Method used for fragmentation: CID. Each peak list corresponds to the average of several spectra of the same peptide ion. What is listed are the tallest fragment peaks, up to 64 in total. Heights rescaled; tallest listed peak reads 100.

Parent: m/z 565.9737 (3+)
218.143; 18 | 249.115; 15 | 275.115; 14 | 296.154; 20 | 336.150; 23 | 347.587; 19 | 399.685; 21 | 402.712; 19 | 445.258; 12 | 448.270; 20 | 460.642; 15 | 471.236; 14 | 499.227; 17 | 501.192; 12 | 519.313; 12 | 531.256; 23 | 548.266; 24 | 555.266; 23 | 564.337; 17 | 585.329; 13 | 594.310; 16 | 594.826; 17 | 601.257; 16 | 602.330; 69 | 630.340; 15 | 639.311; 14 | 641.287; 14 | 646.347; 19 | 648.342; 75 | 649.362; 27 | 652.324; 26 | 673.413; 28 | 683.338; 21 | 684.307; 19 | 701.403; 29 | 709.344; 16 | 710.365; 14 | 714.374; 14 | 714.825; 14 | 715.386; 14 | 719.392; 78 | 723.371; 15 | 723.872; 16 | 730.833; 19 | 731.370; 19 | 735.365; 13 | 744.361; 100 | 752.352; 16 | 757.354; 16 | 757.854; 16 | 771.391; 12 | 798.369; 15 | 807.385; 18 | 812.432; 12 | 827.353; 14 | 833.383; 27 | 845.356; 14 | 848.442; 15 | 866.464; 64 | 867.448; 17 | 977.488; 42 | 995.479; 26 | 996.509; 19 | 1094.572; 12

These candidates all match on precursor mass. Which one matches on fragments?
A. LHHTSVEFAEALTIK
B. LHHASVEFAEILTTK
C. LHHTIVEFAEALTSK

Answer: C

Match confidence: 0.99
Fragment annotation: 448.27 y4; 471.24 b4-H2O; 519.31 y5; 602.33 b5; 630.34 y6-H2O; 646.35 y12-NH3++; 648.34 y6; 673.41 a6; 701.40 b6; 714.37 y13-H2O++; 719.39 y7; 723.37 y13++; 723.87 y13++ iso1; 812.43 b7-H2O; 848.44 y8-H2O; 866.46 y8; 977.49 b8; 995.48 y9; 1094.57 y10